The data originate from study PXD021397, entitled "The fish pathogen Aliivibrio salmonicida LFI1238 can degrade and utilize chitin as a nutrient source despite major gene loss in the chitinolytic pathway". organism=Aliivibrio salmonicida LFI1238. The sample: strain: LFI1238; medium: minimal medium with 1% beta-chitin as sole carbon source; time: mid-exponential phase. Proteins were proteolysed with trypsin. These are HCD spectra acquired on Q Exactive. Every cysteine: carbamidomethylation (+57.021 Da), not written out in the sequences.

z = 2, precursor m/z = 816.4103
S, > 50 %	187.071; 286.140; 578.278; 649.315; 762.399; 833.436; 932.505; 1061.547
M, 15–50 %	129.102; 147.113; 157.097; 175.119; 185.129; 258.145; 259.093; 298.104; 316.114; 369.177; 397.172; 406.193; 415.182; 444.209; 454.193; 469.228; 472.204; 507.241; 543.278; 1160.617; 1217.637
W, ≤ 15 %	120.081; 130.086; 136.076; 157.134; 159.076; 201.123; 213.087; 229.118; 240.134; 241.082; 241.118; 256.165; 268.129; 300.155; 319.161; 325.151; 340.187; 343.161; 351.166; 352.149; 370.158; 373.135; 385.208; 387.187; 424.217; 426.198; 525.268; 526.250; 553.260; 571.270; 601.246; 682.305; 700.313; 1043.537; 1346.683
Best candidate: VGEEGVEVALAATSGDK
Conf.: secure
Molecular formula: C68H114N18O28
Calculated mass: 1630.8050 Da
Bonds covered: 14 of 16
Precursor neutral mass: 1630.806 Da
Order not shown by the fragments: V1-G2, G15-D16
Annotated peaks: 147.11: y1 | 319.16: y3 | 406.19: y4 | 507.24: y5 | 578.28: y6 | 649.32: y7 | 762.40: y8 | 833.44: y9 | 932.51: y10 | 1061.55: y11 | 1160.62: y12 | 1217.64: y13 | 1346.68: y14 | 157.10: b2 | 286.14: b3 | 415.18: b4 | 472.20: b5 | 571.27: b6 | 700.31: b7 | 130.09: y1-NH3 | 1043.54: y11-H2O | 268.13: b3-H2O | 397.17: b4-H2O | 454.19: b5-H2O | 553.26: b6-H2O | 682.31: b7-H2O | 129.10: a2 | 258.15: a3 | 387.19: a4 | 444.21: a5 | 543.28: a6 | 157.13: internal AL-CO | 159.08: internal GE-CO | 185.13: internal AL | 187.07: internal GE | 201.12: internal VE-CO | 229.12: internal VE | 241.08: internal EE-H2O | 256.17: internal ALA | 259.09: internal EE | 298.10: internal GEE-H2O | 300.16: internal EVA | 316.11: internal GEE | 373.14: internal GEEG | 385.21: internal GVEV